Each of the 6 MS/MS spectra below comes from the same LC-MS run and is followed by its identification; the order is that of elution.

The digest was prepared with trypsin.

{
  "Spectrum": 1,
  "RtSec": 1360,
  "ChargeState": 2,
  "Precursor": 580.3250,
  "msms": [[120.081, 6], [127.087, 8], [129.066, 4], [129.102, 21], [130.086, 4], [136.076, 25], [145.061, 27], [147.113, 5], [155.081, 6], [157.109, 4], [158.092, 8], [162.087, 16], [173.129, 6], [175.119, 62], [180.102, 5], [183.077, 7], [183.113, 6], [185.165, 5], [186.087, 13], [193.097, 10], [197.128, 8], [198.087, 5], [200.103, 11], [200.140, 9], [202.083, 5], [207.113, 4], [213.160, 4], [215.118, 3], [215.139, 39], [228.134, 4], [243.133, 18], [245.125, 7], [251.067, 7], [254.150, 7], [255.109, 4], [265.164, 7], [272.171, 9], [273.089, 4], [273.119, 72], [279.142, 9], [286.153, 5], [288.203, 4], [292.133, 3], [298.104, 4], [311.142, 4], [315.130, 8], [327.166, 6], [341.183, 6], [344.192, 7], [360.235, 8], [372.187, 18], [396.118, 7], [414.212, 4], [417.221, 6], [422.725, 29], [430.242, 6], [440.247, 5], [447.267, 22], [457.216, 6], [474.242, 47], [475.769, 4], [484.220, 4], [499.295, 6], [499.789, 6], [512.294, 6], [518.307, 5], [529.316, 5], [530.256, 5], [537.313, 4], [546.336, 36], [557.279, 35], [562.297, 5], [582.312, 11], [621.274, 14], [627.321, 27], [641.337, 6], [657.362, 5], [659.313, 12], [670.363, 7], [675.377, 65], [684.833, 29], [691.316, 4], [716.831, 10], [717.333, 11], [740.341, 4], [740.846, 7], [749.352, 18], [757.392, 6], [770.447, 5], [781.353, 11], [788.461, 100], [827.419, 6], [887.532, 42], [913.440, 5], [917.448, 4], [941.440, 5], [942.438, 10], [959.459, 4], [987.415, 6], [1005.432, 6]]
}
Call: SGQVLEVSGKR
Estimated confidence: 0.99
Other possibilities: none found
Backbone bonds with an ion: 8 of 10
Fragment ions:
- y1 +R, 175.119
- y3 +GK, 360.235
- y4 +S, 447.267
- y5 +V, 546.336
- y6 +E, 675.377
- y7 +L, 788.461
- y8 +V, 887.532
- b2 +SG, 145.061
- b3 +Q, 273.119
- b4 +V, 372.187
- y1-H2O, 157.109
- y1-NH3, 158.092
- y4-NH3, 430.242
- y6-H2O, 657.362
- y7-H2O, 770.447
- y9-H2O²⁺, 499.295
- y9-NH3²⁺, 499.789
- b3-H2O, 255.109
- a3, 245.125
- a4, 344.192
- int(VL-CO), 185.165
- int(GQ), 186.087
- int(QV-CO), 200.140
- int(VL), 213.160
- int(QV), 228.134
Probably mixed in: LEDM(+15.99)REQSLM(+15.99)GGGQR (3+), giving b2 243.133, y4 417.221, y5 474.242, y6 621.274, b8 1005.432

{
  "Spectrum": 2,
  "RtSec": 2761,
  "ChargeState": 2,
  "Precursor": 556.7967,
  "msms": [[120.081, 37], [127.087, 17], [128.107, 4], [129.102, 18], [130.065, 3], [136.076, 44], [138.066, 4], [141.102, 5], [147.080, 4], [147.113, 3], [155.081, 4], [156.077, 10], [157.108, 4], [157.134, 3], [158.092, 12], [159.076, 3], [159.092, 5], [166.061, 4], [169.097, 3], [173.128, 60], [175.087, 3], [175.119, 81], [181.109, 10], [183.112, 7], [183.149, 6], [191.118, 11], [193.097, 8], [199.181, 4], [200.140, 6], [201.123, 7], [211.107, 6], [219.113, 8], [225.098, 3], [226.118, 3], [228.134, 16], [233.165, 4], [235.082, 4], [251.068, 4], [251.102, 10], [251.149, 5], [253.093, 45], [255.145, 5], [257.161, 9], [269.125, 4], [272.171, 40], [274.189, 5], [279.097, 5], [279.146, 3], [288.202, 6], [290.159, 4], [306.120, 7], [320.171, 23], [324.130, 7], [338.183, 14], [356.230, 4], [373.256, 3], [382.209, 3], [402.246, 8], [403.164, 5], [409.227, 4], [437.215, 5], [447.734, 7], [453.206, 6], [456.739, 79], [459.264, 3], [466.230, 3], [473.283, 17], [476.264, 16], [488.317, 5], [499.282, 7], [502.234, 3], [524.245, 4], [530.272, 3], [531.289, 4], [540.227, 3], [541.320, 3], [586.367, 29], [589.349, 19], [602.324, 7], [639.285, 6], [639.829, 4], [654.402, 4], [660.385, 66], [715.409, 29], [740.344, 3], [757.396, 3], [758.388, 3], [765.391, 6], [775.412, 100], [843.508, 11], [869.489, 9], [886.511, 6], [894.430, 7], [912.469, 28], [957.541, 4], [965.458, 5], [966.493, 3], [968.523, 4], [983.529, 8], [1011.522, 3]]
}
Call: SLHDAICVVR
Estimated confidence: 0.90
Other possibilities: none found
Fragment ions:
- y1 +R, 175.119
- y2 +V, 274.189
- y3 +V, 373.256
- y4 +C, 476.264
- y5 +I, 589.349
- y6 +A, 660.385
- y7 +D, 775.412
- y8 +H, 912.469
- y8²⁺, 456.739
- b2 +SL, 201.123
- b3 +H, 338.183
- b4 +D, 453.206
- b5 +A, 524.245
- b7 +IC, 740.344
- y1-H2O, 157.108
- y1-NH3, 158.092
- y2-NH3, 257.161
- y3-NH3, 356.230
- y7-H2O, 757.396
- y7-NH3, 758.388
- y8-H2O²⁺, 447.734
- b2-H2O, 183.112
- b3-H2O, 320.171
- a2, 173.128
- int(HD-CO), 225.098
- int(LH), 251.149
- int(HD), 253.093
- int(HDA), 324.130
- int(DAIC), 403.164
- int(LHDA), 437.215
Probably mixed in: FAEYAENLR (2+), giving b2 219.113, y2 288.202, y3 402.246, y4 531.289, y5 602.324, y6 765.391, y7 894.430

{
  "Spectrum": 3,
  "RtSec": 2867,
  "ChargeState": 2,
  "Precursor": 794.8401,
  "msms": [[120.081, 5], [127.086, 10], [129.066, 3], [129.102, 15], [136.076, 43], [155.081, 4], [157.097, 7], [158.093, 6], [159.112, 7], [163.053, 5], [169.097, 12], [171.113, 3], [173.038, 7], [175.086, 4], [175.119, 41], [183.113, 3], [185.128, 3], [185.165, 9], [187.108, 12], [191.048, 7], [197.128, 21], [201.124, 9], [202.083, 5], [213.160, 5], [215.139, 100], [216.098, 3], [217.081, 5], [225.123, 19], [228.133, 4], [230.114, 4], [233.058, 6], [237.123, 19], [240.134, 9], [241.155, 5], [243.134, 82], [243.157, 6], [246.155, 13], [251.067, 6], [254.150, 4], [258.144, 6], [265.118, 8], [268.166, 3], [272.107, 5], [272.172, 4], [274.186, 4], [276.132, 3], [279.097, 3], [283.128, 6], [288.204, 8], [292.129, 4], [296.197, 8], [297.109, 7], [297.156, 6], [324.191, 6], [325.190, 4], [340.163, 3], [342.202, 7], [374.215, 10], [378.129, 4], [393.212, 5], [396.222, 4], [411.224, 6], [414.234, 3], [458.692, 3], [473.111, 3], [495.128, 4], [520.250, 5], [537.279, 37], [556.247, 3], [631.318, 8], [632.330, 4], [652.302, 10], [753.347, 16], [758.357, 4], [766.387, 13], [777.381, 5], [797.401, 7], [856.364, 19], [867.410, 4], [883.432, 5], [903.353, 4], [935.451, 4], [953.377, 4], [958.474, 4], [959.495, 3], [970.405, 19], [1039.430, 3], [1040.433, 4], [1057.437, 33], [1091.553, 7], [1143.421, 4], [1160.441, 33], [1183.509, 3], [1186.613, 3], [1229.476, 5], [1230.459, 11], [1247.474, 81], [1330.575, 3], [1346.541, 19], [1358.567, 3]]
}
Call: ELVSCSNCTDYQAR
Estimated confidence: 0.90
Other possibilities: none found
Fragment ions:
- y1 +R, 175.119
- y2 +A, 246.155
- y3 +Q, 374.215
- y4 +Y, 537.279
- y5 +D, 652.302
- y6 +T, 753.347
- y7 +C, 856.364
- y8 +N, 970.405
- y9 +S, 1057.437
- y10 +C, 1160.441
- y11 +S, 1247.474
- y12 +V, 1346.541
- b2 +EL, 243.134
- b3 +V, 342.202
- y1-NH3, 158.093
- y4-NH3, 520.250
- y8-NH3, 953.377
- y9-H2O, 1039.430
- y10-NH3, 1143.421
- y11-H2O, 1229.476
- y11-NH3, 1230.459
- b2-H2O, 225.123
- b3-H2O, 324.191
- b4-H2O, 411.224
- a2, 215.139
- int(VS-CO), 159.112
- int(SC-CO), 163.053
- int(VS-H2O), 169.097
- int(SC-H2O), 173.038
- int(LV-CO), 185.165
- int(VS), 187.108
- int(SC), 191.048
- int(SN), 202.083
- int(LV), 213.160
- int(TD), 217.081
- int(DY), 279.097
- int(YQ), 292.129
- Y immonium, 136.076

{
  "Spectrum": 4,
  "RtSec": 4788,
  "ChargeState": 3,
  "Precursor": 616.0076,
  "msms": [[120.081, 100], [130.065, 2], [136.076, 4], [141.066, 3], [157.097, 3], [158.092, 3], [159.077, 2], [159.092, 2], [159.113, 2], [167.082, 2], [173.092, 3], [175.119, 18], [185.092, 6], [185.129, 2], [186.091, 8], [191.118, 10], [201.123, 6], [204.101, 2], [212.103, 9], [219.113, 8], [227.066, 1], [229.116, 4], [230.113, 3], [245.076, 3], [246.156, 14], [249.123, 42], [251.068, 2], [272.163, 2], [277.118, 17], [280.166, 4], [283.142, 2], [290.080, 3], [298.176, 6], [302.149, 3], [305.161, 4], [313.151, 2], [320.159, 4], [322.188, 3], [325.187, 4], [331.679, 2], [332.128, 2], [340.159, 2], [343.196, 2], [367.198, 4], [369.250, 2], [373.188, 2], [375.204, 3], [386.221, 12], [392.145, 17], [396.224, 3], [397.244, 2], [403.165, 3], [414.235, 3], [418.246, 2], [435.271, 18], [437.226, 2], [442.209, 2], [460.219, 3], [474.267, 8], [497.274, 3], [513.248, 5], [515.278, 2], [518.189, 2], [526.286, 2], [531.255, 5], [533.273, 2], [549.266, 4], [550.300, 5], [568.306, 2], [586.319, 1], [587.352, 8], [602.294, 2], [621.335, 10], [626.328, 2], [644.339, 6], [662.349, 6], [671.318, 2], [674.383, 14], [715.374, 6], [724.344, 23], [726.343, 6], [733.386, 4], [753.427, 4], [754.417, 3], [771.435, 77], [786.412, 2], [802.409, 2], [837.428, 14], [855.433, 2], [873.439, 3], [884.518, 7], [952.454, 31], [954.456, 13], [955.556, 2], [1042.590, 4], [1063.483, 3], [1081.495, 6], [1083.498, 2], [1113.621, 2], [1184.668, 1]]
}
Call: FATASALAASALPSLVEAR
Estimated confidence: 0.99
Other possibilities: none found
Backbone bonds with an ion: 14 of 18
Fragment ions:
- y1 +R, 175.119
- y2 +A, 246.156
- y4 +VE, 474.267
- y5 +L, 587.352
- y6 +S, 674.383
- y7 +P, 771.435
- y7²⁺, 386.221
- y8 +L, 884.518
- y9 +A, 955.556
- y10 +S, 1042.590
- y11 +A, 1113.621
- y12 +A, 1184.668
- b2 +FA, 219.113
- b3 +T, 320.159
- b6 +ASA, 549.266
- b7 +L, 662.349
- b8 +A, 733.386
- y1-NH3, 158.092
- y7-H2O, 753.427
- b3-H2O, 302.149
- b4-H2O, 373.188
- b5-H2O, 460.219
- b6-H2O, 531.255
- b7-H2O, 644.339
- b8-H2O, 715.374
- b9-H2O, 786.412
- b10-H2O, 873.439
- a2, 191.118
- int(AS-H2O), 141.066
- int(PS-CO), 157.097
- int(AS), 159.077
- int(PS-H2O), 167.082
- int(AT), 173.092
- int(PS), 185.092
- int(AL), 185.129
- int(SL), 201.123
- int(ASA-H2O), 212.103
- int(VE), 229.116
- int(ASA), 230.113
- int(SAL), 272.163
- int(LPS-H2O), 280.166
- int(LPS), 298.176
- int(ASAL), 343.196
- int(PSLV), 397.244
- int(PSLVE), 526.286
- F immonium, 120.081

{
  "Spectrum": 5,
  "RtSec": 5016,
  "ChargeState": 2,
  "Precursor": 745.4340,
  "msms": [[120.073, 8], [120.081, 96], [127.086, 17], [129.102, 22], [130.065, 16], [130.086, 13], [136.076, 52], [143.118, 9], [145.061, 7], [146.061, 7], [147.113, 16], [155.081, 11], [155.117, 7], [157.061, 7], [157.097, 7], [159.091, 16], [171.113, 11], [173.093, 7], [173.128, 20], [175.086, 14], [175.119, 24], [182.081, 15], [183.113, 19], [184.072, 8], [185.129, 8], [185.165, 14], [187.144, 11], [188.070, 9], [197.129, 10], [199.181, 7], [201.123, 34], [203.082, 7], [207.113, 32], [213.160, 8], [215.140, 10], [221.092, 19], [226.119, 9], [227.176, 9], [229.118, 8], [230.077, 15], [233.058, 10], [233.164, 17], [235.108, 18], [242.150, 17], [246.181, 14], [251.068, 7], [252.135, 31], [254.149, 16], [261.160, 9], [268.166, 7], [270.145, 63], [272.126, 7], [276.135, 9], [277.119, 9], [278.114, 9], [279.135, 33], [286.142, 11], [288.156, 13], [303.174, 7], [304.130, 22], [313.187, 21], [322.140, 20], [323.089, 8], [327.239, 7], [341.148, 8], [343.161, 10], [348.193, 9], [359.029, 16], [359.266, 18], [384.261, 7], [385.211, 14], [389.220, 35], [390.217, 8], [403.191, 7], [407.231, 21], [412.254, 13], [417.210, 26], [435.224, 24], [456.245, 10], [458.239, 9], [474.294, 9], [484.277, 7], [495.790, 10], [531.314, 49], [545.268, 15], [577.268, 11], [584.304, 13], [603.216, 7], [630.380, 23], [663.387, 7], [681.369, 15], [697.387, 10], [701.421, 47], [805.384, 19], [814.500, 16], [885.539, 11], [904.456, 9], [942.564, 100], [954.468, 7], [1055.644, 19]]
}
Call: LSSFIGAIAVGDLVK
Estimated confidence: 0.99
Other possibilities: none found
Backbone bonds with an ion: 13 of 14
Fragment ions:
- y1 +K, 147.113
- y2 +V, 246.181
- y3 +L, 359.266
- y4 +D, 474.294
- y5 +G, 531.314
- y6 +V, 630.380
- y7 +A, 701.421
- y8 +I, 814.500
- y9 +A, 885.539
- y10 +G, 942.564
- y11 +I, 1055.644
- b2 +LS, 201.123
- b3 +S, 288.156
- b4 +F, 435.224
- y1-H2O, 129.102
- y1-NH3, 130.086
- b2-H2O, 183.113
- b3-H2O, 270.145
- b4-H2O, 417.210
- a2, 173.128
- a4, 407.231
- int(IGA), 242.150
- int(VGD), 272.126
- int(GDL), 286.142
- int(SSF-H2O), 304.130
- int(GAIA), 313.187
- int(SSF), 322.140
- int(AVGD), 343.161
- int(SFI), 348.193
- int(VGDL), 385.211
- int(FIGA), 389.220
- F immonium, 120.081

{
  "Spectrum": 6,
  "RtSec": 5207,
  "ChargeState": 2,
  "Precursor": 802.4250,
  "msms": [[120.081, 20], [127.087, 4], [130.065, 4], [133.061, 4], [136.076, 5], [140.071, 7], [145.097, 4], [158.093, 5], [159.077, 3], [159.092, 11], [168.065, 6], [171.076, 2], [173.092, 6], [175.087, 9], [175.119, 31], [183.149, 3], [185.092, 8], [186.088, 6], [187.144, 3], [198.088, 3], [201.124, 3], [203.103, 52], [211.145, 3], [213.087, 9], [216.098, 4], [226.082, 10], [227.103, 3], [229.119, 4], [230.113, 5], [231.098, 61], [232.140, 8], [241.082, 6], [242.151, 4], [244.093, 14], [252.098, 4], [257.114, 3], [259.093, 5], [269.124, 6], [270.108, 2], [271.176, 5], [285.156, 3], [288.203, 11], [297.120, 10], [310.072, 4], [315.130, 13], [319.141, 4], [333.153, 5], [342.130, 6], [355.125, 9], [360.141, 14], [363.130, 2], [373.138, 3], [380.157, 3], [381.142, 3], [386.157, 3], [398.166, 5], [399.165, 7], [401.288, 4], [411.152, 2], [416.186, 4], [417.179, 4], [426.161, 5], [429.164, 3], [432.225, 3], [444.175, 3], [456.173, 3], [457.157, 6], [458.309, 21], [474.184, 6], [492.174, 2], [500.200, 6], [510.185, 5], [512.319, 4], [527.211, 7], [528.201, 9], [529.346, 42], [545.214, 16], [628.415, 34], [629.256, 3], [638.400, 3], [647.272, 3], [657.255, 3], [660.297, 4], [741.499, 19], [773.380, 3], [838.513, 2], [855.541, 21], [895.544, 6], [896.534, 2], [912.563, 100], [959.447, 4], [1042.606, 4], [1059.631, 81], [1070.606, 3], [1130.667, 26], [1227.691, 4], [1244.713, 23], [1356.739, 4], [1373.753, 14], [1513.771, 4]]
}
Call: TEENAFGNLVAGLLR
Estimated confidence: 0.99
Other possibilities: none found
Backbone bonds with an ion: 13 of 14
Fragment ions:
- y1 +R, 175.119
- y2 +L, 288.203
- y3 +L, 401.288
- y4 +G, 458.309
- y5 +A, 529.346
- y6 +V, 628.415
- y7 +L, 741.499
- y8 +N, 855.541
- y9 +G, 912.563
- y10 +F, 1059.631
- y11 +A, 1130.667
- y12 +N, 1244.713
- y13 +E, 1373.753
- b2 +TE, 231.098
- b3 +E, 360.141
- b4 +N, 474.184
- y1-NH3, 158.093
- y2-NH3, 271.176
- y5-NH3, 512.319
- y8-NH3, 838.513
- y9-NH3, 895.544
- y10-NH3, 1042.606
- y12-NH3, 1227.691
- y13-NH3, 1356.739
- b2-H2O, 213.087
- b3-H2O, 342.130
- b4-H2O, 456.173
- b4-NH3, 457.157
- b5-H2O, 527.211
- a2, 203.103
- int(NA), 186.088
- int(EN-CO), 216.098
- int(EN-H2O), 226.082
- int(EE-H2O), 241.082
- int(AGL), 242.151
- int(EN), 244.093
- int(EE), 259.093
- int(GNL), 285.156
- int(ENA-H2O), 297.120
- int(ENA), 315.130
- int(FGN), 319.141
- int(EEN-H2O), 355.125
- int(EEN), 373.138
- int(FGNL), 432.225
- int(EENA), 444.175
- F immonium, 120.081